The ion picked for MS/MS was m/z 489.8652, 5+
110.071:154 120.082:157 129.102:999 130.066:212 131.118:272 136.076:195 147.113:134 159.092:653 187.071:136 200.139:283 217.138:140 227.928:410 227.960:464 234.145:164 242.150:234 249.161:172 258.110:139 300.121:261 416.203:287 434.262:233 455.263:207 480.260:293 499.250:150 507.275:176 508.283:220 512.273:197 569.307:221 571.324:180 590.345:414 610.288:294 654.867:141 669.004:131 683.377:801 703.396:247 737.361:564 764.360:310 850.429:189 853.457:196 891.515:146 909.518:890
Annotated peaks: 147.113 y1 +K, 234.145 y2 +S, 434.262 y4 +SL, 571.324 y5 +H, 909.518 y8 +PLQ, 455.263 y8²⁺, 590.345 y11²⁺ +AAK, 654.867 y12²⁺ +E, 683.377 y13²⁺ +G, 853.457 y16²⁺ +PGW, 569.307 y16³⁺, 669.004 y19³⁺ +PSD, 242.150 b2 +LQ, 129.102 y1-H2O, 891.515 y8-H2O, 187.071 internal GE, 200.139 internal AK, 258.110 internal GEA, 300.121 internal PSD, 110.071 immonium H, 159.092 immonium W
Assignment: LQAKPSDPGWGEAAKPLQHSLSK
Est. probability: 0.99
Mods: none
Formula: C109H173N31O33
Theoretical neutral mass: 2444.2812 Da
Bond coverage: 11 of 22
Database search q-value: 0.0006
Observed mass: 2444.290 Da
Residues whose order the peaks leave open: L1-Q2, A3-K4, P5-D7, P8-W10, A13-K15, P16-Q18, S20-L21

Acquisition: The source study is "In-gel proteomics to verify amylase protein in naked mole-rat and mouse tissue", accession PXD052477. Species listed for the study: Mus musculus and Heterocephalus glaber. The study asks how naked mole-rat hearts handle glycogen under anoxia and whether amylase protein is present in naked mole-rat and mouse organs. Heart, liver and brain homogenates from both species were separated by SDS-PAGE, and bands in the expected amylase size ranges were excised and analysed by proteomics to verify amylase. Conditions of this sample: extract: in-gel tryptic digest. The sample was digested using trypsin. Spectra were acquired by HCD fragmentation; the instrument was Orbitrap Exploris 480.